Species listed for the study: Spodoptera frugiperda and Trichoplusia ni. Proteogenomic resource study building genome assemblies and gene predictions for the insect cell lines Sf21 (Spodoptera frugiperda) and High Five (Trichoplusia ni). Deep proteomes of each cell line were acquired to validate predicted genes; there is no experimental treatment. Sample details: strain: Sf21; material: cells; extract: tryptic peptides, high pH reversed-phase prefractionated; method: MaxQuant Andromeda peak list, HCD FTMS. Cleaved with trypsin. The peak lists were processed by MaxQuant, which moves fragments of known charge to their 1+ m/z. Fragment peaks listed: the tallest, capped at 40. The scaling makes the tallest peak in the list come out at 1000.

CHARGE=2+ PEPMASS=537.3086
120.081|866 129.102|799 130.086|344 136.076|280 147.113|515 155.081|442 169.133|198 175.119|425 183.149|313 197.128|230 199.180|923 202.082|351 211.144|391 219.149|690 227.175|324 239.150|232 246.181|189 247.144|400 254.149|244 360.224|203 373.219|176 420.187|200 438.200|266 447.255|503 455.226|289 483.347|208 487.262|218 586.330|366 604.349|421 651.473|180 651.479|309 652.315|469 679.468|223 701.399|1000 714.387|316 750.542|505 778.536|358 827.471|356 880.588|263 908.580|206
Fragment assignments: 175.119 y1, 373.219 y3, 487.262 y4, 586.330 y5, 714.387 y6, 827.471 y7, 247.144 b2, 360.224 b3, 701.399 b6, 219.149 a2, 120.081 imm(F)
Leading candidate: VFLQVNPTR
Probability: 99%
Mods: none
Elemental formula: C49H80N14O13
Monoisotopic mass: 1072.6029 Da
Mass error: -0.3 ppm